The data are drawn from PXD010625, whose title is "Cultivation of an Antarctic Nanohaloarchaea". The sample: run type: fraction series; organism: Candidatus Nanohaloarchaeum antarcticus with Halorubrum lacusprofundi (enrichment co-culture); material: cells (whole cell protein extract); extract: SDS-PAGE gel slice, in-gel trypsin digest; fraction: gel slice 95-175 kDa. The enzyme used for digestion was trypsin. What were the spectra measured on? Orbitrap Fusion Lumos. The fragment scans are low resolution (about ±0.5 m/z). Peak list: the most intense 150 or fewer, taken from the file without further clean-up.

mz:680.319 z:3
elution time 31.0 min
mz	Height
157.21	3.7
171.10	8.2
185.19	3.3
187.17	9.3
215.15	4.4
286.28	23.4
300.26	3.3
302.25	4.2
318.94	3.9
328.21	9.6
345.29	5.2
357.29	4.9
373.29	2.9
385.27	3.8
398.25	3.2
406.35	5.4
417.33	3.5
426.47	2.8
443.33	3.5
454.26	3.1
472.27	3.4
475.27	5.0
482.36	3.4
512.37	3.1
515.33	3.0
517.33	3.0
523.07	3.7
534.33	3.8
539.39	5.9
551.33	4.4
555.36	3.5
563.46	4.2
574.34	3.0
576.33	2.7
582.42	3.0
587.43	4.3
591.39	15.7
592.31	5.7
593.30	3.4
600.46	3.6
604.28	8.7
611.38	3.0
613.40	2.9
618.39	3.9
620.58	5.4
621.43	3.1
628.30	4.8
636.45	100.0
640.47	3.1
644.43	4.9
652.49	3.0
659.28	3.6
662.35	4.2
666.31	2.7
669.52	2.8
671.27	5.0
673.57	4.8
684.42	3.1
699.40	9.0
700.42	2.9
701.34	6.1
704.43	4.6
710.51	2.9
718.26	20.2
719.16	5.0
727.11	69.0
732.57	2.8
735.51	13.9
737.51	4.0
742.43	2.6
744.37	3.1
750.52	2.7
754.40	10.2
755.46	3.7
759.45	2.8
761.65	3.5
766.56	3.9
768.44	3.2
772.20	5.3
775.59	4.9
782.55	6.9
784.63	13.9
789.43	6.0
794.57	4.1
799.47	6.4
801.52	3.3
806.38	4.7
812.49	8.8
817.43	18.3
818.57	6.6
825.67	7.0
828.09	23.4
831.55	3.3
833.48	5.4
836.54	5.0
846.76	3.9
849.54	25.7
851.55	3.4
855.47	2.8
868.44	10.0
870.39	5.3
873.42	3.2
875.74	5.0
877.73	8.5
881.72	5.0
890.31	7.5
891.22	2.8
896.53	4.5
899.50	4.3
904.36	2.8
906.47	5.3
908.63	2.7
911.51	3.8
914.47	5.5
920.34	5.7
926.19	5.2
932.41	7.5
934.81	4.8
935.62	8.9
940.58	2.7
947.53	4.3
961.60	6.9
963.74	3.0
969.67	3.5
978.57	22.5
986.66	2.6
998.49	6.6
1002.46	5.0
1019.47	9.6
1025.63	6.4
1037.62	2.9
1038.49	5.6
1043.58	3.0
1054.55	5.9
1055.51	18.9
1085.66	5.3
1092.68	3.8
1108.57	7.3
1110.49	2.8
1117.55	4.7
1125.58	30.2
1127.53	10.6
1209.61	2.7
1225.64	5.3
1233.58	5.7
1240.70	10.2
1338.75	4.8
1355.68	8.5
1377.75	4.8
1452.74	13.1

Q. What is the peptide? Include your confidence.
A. GIDVSDPDDFENVPGHGIR
Confidence: firm, 99%

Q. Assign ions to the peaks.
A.
171.10 b2
286.28 b3
328.21 y3-NH3
345.29 y3
385.27 b4
454.26 b5-H2O
472.27 b5
482.36 y4
539.39 y5
636.45 y6
684.42 b7
727.11 y13++
735.51 y7
784.63 y14++
799.47 b8
828.09 y15++
849.54 y8
877.73 y16++
914.47 b9
978.57 y9
1125.58 y10
1240.70 y11
1355.68 y12
1452.74 y13